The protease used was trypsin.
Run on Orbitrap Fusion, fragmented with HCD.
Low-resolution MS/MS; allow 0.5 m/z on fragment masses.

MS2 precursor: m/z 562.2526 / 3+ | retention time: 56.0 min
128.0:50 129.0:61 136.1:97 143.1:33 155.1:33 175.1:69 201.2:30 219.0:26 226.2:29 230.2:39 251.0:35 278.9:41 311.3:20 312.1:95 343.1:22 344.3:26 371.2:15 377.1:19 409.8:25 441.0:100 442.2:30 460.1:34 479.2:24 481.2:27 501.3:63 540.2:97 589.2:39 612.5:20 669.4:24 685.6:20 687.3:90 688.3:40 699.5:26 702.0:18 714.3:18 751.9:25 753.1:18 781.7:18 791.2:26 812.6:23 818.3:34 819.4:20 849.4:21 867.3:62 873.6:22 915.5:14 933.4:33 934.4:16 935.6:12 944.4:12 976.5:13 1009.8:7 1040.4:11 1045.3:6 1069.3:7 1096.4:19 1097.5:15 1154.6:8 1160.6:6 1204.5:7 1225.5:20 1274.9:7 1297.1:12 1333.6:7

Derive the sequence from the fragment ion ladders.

For the precursor at m/z 562.2526 in charge state 3+, the neutral mass is 1683.736 Da.

y series, C-terminal residue first, counted from water plus a proton (19.018):
y1 175.1: +156.1 = R
y2 312.1: +137.0 = H
y3 441.0: +128.9 = E
y4 540.2: +99.2 = V
y5 687.3: +147.1 = F
y6 818.3: +131.0 = M
y7 933.4: +115.1 = D
y8 1096.4: +163.0 = Y
y9 1225.5: +129.1 = E
Going from the last y ion to the whole peptide (MH+): 459.2 = an unassigned stretch

b-ion series, N-terminus onward, starting at 1.007 (a proton):
b2 155.1: +154.1 = a gap consistent with G + P
b? 460.1: +305.0 = an unassigned stretch
b? 589.2: +129.1 = E
b? 867.3: +278.1 = a gap consistent with D + Y, or F + M, or M + M(+15.99)

Combined: {154.1}{305.0}EYDMFVEHR. These steps give only the mass of each gap.

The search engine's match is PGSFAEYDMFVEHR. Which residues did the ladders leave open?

154.1: PG, 154.074 by calculation
305.0: SFA, 305.138 by calculation
Total: 1683.735 Da calculated, 1683.736 Da from the precursor.

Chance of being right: 99%
Peak annotations:
immonium Y	136.1
b2	155.1
y1	175.1
y2	312.1
y5 2+	344.3
b4-H2O	371.2
b7 2+	377.1
y6 2+	409.8
y3	441.0
b5	460.1
y4	540.2
b6	589.2
y5	687.3
y5 13C	688.3
y6	818.3
y6 13C	819.4
b8	867.3
y7	933.4
y7 13C	934.4
y8	1096.4
y8 13C	1097.5
y9	1225.5